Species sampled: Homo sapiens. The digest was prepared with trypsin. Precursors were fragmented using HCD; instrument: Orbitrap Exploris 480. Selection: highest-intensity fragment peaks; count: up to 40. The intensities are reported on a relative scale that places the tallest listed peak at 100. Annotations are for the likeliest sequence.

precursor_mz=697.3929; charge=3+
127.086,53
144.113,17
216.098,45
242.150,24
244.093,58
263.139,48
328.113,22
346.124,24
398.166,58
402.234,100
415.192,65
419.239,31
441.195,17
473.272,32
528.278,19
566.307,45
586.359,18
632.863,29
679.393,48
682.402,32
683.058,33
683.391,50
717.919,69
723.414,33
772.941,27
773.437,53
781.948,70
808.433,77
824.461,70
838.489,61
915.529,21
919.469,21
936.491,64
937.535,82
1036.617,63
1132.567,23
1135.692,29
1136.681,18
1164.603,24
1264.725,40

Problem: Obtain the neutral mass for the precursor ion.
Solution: It comes to 2089.157 Da, via (m/z − 1.00728) × 3.

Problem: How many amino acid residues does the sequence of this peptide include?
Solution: It has 19 residues.

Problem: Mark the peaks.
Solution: y4 402.23 | b7-H2O 808.43 | y8 824.46 | y15++ 781.95 | y14++ 717.92 | b3 415.19 | y10 1036.62 | y16++ 838.49 | b2 244.09 | b3-NH3 398.17 | y15-NH3++ 773.44 | a2 216.10 | y12 1264.73 | y7 723.41 | y5 473.27 | y13++ 682.40 | HLAP internal 419.24 | y12++ 632.86 | y11 1135.69 | y15-H2O++ 772.94 | LQ internal 242.15 | y17-NH3++ 915.53 | b4 528.28 | y6 586.36

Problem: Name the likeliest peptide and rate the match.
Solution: NEK[+43.0058]LQAVEVVITHLAPGTK [0.90]

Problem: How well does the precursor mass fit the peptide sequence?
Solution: The expected m/z is 697.3917, making the error +1.8 ppm.

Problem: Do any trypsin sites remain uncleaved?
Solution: Count: 0.

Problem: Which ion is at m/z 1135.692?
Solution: m/z 1135.692, ion y11, the last 11 residues (VVITHLAPGTK), charge 1+.